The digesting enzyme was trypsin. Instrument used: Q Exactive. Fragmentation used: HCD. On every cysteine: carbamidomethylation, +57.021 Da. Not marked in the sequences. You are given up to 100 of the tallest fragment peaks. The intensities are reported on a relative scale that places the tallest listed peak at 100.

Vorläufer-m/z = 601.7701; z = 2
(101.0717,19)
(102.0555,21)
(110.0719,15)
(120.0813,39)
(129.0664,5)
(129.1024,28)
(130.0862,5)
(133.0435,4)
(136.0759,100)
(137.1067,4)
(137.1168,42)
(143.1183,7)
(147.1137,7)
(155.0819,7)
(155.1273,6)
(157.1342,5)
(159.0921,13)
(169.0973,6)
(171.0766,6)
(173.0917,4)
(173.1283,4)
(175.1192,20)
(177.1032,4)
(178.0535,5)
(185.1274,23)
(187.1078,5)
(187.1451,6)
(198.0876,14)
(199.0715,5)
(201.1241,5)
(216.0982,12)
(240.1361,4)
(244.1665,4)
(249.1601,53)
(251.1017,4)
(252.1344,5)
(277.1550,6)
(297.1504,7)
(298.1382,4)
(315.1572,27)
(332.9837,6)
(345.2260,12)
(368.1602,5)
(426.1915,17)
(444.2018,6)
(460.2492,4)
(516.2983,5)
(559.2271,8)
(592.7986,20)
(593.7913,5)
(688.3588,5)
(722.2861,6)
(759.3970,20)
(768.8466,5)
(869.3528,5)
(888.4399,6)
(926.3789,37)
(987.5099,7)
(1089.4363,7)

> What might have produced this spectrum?
IYGFYDECK[Label:13C(6)15N(2)]
Match confidence: near certain
Also possible: n/a

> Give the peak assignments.
102.0555,immonium E
120.0813,immonium F
133.0435,immonium C(cam)
136.0759,immonium Y
137.1168,y1-H2O+
155.1273,y1+
249.1601,a2+
277.1550,b2+
315.1572,y2+
368.1602,int(YGF)
426.1915,y3-H2O+
444.2018,y3+
559.2271,y4+
722.2861,y5+
869.3528,y6+
926.3789,y7+
1089.4363,y8+